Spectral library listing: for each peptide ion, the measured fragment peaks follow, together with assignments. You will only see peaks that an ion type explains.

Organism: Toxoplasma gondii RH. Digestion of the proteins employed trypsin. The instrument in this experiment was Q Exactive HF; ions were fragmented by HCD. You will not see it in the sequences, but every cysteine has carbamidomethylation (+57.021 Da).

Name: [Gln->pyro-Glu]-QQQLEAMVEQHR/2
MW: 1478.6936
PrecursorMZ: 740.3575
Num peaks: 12
175.119 37 y1
222.087 11 b2-H2O
240.097 43 b2
257.126 13 internal QQ
368.156 100 b3
440.237 14 y3
481.239 14 b4
569.280 22 y4
668.344 25 y5
799.388 31 y6
870.431 56 y7
999.467 45 y8
Match probability: 0.99

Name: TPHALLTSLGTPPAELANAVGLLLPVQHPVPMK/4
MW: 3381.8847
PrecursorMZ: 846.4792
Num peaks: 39
235.119 6 internal PH
298.142 5 internal PAE
325.187 5 internal PVQ
375.207 22 y3
395.193 12 internal PPAE
407.204 6 b4
411.224 6 b8²⁺
435.269 5 internal HALL
462.247 10 internal PVQH
482.258 5 internal PAELA
508.273 7 y9-NH3²⁺
516.787 18 y9²⁺
520.291 9 b5
571.326 18 y5
573.328 8 y10²⁺
579.311 6 internal PPAELA
615.361 7 b6-H2O
633.368 12 b6
658.367 13 internal PVQHPV
708.387 9 y6
716.409 7 b7-H2O
734.420 5 b7
791.436 7 b16-H2O²⁺
803.447 15 b8-H2O
821.445 6 b8
836.447 5 y7
916.528 6 b9-H2O
919.489 5 b19-H2O²⁺
934.536 4 b9
935.519 6 y8
991.555 13 b10
1032.569 100 y9
1074.584 9 b11-H2O
1092.611 10 b11
1145.657 25 y10
1258.727 11 y11
1259.727 12 y11 13C
1428.826 13 y13
1429.841 17 y13 13C
Match probability: 0.99

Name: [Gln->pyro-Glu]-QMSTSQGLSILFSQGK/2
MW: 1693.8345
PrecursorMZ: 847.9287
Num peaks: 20
120.081 61 F immonium
129.103 24 y1-H2O
204.134 32 y2
216.098 26 internal SQ
243.080 19 b2
312.103 17 b3-H2O
315.166 20 y3-NH3
332.193 25 y3
413.150 49 b4-H2O
419.226 100 y4
431.158 17 b4
500.182 31 b5-H2O
566.296 72 y5
679.387 65 y6
703.272 83 b7
792.469 25 y7
879.489 50 y8
885.367 17 b9-H2O
1049.599 57 y10
1264.682 15 y12
Match probability: 0.99

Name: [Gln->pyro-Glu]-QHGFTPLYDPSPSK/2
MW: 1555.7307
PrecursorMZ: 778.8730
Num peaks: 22
110.072 15 H immonium
120.081 46 F immonium
129.102 21 y1-H2O
136.076 100 Y immonium
147.113 19 y1
185.092 8 internal PS
216.136 7 y2-H2O
221.103 23 a2
249.097 38 b2
306.119 36 b3
313.187 8 y3-H2O
331.198 46 y3
425.193 35 a4
453.187 22 b4
489.235 9 internal PLYD
497.269 8 y5-H2O
515.283 63 y5
536.222 36 b5-H2O
554.239 17 b5
1003.513 34 y9
1042.478 8 b9
1104.555 14 y10
Match probability: 0.99